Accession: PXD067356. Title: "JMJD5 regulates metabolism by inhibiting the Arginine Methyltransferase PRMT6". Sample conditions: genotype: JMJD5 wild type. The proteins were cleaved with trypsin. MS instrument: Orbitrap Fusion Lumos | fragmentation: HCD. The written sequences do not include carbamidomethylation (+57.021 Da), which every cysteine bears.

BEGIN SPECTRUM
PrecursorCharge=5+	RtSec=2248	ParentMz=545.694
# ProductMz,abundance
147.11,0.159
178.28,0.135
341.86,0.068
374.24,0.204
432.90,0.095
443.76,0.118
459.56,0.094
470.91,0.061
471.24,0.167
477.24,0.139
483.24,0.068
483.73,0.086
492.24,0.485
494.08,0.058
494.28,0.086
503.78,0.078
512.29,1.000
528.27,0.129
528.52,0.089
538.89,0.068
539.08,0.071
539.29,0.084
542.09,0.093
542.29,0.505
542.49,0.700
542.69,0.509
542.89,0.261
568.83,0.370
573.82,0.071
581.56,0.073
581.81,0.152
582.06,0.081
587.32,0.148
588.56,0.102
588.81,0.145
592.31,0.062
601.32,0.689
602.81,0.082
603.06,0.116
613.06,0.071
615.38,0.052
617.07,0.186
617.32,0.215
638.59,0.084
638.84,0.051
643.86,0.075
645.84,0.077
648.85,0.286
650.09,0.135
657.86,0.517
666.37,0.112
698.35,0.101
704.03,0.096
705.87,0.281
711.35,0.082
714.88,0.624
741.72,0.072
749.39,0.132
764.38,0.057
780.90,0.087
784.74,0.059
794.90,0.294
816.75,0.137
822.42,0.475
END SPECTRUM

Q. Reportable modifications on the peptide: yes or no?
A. No, there is none to report.

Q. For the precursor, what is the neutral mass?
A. (m/z − 1.00728) × 5 = 2723.434 Da.

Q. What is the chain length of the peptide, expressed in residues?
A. 22 residues.

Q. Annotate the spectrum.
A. 147.11 = y1; 341.86 = y9^3; 374.24 = y4; 432.90 = y11^3; 443.76 = y8^2; 470.91 = y12^3; 471.24 = b7^2; 494.08 = y20^5; 494.28 = y20^5 13C; 503.78 = y9-NH3^2; 512.29 = y9^2; 542.09 = precursor-H2O^5; 542.29 = precursor-NH3^5; 542.49 = precursor-NH3^5 13C; 542.69 = precursor-NH3^5 13C2; 542.89 = precursor-NH3^5 13C3; 568.83 = y10^2; 592.31 = b9-H2O^2; 601.32 = b9^2; 615.38 = y6; 648.85 = y11^2; 657.86 = b10^2; 666.37 = b5-H2O; 704.03 = b16^3; 705.87 = y12^2; 714.88 = b11^2; 741.72 = b17^3; 794.90 = b12^2; 822.42 = b20^3

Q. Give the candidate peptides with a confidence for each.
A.
1. EEIRRQEFLLNCLHRDLQGGIK (99%)